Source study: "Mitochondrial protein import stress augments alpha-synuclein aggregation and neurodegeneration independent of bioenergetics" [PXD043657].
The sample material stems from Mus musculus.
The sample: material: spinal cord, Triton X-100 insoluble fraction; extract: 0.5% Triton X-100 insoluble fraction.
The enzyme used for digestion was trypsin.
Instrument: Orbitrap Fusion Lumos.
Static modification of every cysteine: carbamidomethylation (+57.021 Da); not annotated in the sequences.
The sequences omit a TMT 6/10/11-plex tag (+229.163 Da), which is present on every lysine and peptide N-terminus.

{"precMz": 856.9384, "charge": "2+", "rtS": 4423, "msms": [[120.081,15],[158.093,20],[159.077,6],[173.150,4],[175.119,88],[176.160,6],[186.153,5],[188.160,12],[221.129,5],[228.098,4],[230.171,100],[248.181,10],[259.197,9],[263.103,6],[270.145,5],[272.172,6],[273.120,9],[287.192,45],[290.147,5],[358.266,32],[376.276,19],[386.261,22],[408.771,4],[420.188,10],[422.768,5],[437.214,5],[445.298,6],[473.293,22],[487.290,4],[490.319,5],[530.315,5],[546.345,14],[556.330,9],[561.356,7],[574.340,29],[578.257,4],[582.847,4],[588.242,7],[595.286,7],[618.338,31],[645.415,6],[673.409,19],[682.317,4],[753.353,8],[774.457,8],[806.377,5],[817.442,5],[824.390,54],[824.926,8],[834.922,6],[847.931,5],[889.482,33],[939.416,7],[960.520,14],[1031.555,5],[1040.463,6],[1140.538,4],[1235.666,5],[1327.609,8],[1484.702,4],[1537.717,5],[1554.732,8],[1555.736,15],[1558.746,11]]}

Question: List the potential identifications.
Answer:
#1 GVSTVTDAASGTFDR, probability 99%

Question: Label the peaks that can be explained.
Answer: 120.081 Imm-F, 158.093 y1-17, 159.077 int(AS), 175.119 y1, 230.171 cleaved tag, 259.197 a1, 263.103 int(FD), 273.120 y2-17, 287.192 b1, 290.147 y2, 358.266 a2, 386.261 b2, 420.188 y3-17, 437.214 y3, 445.298 a3, 473.293 b3, 546.345 a4, 556.330 b4-18, 574.340 b4, 578.257 y5-17, 595.286 y5, 645.415 a5, 673.409 b5, 682.317 y6, 753.353 y7, 774.457 b6, 806.377 y8-18, 824.390 y8, 847.931 precursor-18^2+, 889.482 b7, 939.416 y9, 960.520 b8, 1031.555 b9, 1040.463 y10, 1327.609 y13

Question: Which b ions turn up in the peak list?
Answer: b1, b2, b3, b4, b5, b6, b7, b8 and b9.